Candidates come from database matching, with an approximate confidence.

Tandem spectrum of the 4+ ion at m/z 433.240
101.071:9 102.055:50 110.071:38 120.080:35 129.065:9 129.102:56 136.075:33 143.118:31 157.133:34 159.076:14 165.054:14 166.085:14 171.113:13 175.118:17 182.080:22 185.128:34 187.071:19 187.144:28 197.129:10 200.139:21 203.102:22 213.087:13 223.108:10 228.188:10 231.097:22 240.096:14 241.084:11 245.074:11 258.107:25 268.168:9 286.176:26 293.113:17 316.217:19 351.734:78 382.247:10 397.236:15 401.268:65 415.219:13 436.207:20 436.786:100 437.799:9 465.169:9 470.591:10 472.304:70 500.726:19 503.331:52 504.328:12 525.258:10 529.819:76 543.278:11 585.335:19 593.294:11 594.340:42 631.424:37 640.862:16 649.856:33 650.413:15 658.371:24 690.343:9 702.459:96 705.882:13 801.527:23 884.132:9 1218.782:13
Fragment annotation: Q immonium = 101.07; E immonium = 102.06; internal-AV-CO = 143.12; a2 = 157.13; internal-DA-CO = 159.08; internal-AV = 171.11; y1 = 175.12; b2 = 185.13; internal-DA = 187.07; y3-NH3²⁺ = 200.14; internal-TE-CO = 203.10; internal-TE-H2O = 213.09; internal-TE = 231.10; internal-EQ-H2O = 240.10; internal-ED = 245.07; internal-EQ = 258.11; b3-H2O = 268.17; b3 = 286.18; y5²⁺ = 316.22; y6²⁺ = 351.73; y7²⁺ = 401.27; b4 = 415.22; y8²⁺ = 436.79; y9²⁺ = 472.30; y4 = 503.33; y10²⁺ = 529.82; b5 = 543.28; y11-H2O²⁺ = 585.34; y11²⁺ = 594.34; y5 = 631.42; y12-NH3²⁺ = 649.86; y12²⁺ = 658.37; y6 = 702.46; y7 = 801.53
Candidate: LATEQEDAAVAKSKLR (prob. 99%)
Cleavages seen: 12 of 15 | From protein: Ribosome-binding protein 1 (RRBP1, Q9P2E9) | Organism: Homo sapiens | Order not fixed by the main ion series: L1-A2, S13-L15

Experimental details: Biological source: Homo sapiens. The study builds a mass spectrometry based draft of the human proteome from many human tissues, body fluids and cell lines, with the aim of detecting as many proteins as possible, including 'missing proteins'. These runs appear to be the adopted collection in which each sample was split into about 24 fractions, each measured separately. The technique used to fragment the peptides was HCD.